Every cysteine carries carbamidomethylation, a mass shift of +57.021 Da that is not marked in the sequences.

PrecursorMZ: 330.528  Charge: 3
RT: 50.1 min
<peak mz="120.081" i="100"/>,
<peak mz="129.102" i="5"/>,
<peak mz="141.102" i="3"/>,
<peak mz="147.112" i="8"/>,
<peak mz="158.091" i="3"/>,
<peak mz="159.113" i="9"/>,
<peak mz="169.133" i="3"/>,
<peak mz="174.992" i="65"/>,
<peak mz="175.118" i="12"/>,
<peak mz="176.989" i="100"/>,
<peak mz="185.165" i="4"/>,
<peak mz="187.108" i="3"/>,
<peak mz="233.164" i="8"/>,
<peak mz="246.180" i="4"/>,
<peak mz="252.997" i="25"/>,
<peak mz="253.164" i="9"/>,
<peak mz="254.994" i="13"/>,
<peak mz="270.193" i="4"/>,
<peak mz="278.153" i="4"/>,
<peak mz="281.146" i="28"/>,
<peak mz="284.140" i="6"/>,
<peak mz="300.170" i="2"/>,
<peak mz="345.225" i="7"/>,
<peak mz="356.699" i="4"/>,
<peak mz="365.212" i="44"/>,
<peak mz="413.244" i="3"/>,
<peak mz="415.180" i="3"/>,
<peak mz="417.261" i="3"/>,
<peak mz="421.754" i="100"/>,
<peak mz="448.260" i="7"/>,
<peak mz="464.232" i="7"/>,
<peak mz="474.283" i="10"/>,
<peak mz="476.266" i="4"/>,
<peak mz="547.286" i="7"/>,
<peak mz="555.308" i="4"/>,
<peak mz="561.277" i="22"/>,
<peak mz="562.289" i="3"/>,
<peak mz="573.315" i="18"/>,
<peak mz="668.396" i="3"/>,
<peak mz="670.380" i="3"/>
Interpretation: FIRPMGLR
Est. probability: 99%
Modifications: none
Molecular formula: C45H76N14O9S
Monoisotopic mass: 988.5640 Da
Bond coverage: 6 of 7
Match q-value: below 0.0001
What each peak is:
120.081  imm F
421.754  y(7)^2+
365.212  y(6)^2+
573.315  y(5)
175.118  y(1)
233.164  a(2)
345.225  y(3)
356.699  y(6)-17^2+
476.266  y(4)
270.193  y(2)-18
158.091  y(1)-17
413.244  y(7)-17^2+
417.261  b(3)

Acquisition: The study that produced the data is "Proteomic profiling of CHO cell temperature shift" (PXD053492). The sample was taken from Cricetulus griseus. Conditions of this sample: strain: CHO-K1 (monoclonal antibody producing); material: cells; medium: SFM-II; treatment: 37 °C (no shift). enzyme=trypsin. Measured on Orbitrap Eclipse (HCD).